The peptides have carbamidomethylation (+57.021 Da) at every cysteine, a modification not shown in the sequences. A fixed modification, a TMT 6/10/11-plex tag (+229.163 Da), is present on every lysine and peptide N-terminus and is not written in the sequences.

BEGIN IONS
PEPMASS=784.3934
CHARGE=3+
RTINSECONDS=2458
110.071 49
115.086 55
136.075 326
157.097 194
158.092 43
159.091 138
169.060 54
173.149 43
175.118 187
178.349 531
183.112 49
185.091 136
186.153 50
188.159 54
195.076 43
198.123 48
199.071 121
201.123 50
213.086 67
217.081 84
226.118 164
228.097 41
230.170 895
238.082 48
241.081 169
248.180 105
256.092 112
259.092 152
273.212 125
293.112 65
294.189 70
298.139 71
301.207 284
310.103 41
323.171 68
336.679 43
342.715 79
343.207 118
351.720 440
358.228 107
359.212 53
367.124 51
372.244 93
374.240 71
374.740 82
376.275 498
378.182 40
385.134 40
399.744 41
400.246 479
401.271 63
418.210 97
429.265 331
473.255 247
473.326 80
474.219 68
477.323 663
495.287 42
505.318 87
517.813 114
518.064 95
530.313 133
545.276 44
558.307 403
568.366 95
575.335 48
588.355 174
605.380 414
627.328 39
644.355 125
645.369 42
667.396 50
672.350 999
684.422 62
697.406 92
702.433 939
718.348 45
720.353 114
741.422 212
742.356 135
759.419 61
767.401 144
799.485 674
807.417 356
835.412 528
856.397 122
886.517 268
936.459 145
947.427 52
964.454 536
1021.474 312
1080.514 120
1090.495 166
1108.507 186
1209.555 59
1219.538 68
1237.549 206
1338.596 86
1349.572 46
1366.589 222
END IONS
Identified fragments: 136.075 [imm. Y], 157.097 [internal-SP-CO], 185.091 [internal-SP], 198.123 [internal-PQ-CO], 199.071 [internal-SE-H2O], 217.081 [internal-SE], 226.118 [internal-PQ], 230.170 [whole tag], 241.081 [internal-EE-H2O], 259.092 [internal-EE], 273.212 [a1], 293.112 [internal-YE], 294.189 [y3-H2O++], 301.207 [b1], 323.171 [internal-PPQ], 342.715 [y4-H2O++], 343.207 [y4-NH3++], 351.720 [y4++], 376.275 [y1], 400.246 [y5++], 401.271 [a2], 429.265 [b2], 477.323 [y2], 530.313 [a3], 558.307 [b3], 588.355 [y3-NH3], 605.380 [y3], 644.355 [a4], 672.350 [b4], 684.422 [y4-H2O], 702.433 [y4], 799.485 [y5], 807.417 [a5], 835.412 [b5], 886.517 [y6], 936.459 [a6], 947.427 [b6-NH3], 964.454 [b6], 1021.474 [b7], 1080.514 [a8], 1090.495 [b8-H2O], 1108.507 [b8], 1209.555 [a9], 1219.538 [b9-H2O], 1237.549 [b9], 1338.596 [a10], 1349.572 [b10-NH3], 1366.589 [b10]
Assignment: AQENYEGSEEVSPPQTK 0.99
Calculated mass: 2350.1694 Da
Precursor mass error: -4.7 ppm
Backbone bonds with an ion: 16 of 16
Taxon: Homo sapiens
Observed mass: 2350.158 Da

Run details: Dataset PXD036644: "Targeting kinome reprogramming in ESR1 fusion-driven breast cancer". Organisms in this study: Homo sapiens and Mus musculus. The study profiles proteome, phosphoproteome and enriched kinome of estrogen receptor-positive breast cancer patient-derived xenograft tumors, including ESR1 fusion-driven models, to find kinase reprogramming that could be targeted. Tumors were compared in multiplexed TMT experiments with deep fractionation and by targeted kinobead assays. The sample: material: patient-derived xenograft tumor; clinical group: ER-positive breast cancer; fraction: 05. Proteolysis was carried out with trypsin. Precursors were fragmented using HCD; instrument: LTQ Orbitrap.